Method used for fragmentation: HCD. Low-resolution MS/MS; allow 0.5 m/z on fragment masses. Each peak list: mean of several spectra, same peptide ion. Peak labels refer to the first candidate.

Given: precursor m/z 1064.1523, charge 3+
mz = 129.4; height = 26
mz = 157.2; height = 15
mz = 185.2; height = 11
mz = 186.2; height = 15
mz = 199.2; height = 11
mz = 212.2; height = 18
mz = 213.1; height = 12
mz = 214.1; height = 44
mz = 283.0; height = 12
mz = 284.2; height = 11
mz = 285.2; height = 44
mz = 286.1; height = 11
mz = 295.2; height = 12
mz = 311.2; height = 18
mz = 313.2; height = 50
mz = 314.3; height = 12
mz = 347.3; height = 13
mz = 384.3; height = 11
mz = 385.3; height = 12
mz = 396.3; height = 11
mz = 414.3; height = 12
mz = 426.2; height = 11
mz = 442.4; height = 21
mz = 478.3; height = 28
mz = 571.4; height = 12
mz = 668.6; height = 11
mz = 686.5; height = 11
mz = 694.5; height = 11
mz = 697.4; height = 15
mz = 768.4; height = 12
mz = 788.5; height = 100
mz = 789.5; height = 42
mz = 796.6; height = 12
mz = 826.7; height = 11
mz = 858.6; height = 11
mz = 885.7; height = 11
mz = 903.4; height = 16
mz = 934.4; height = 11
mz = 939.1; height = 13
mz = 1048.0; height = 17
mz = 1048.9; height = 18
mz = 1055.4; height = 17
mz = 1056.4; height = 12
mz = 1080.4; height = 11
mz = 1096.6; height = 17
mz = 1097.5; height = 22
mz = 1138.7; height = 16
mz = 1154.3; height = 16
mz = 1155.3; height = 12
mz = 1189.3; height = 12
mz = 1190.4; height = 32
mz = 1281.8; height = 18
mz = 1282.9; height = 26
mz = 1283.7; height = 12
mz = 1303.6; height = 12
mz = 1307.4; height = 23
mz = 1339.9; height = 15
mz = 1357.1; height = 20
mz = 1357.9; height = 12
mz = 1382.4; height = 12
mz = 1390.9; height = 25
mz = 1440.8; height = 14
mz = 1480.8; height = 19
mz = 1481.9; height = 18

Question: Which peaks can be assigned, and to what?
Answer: {"y3": 347.3, "y4": 478.3, "y7": 788.5, "y8": 903.4, "y11": 1281.8, "y16++": 939.1, "y18++": 1048.0, "y19++": 1097.5, "y20++": 1154.3, "y22++": 1282.9, "y23++": 1339.9, "b2": 157.2, "b3": 214.1, "b4": 313.2, "b11": 1096.6, "b25++": 1357.1, "b4-H2O": 295.2, "a3": 186.2, "a4": 285.2, "a5": 384.3, "y7 M+1": 789.5}

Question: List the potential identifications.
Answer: VGGVVTNWALVSMNHDTQSC(+57.02)MDPNVMEAK
Conf.: 98%
Alternatives: nothing close

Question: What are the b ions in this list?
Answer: b2, b3, b4, b11 and b25.

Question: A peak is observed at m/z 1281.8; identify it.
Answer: m/z 1281.8 is assigned as y11, that is, the last 11 residues (SCMDPNVMEAK), charge 1+.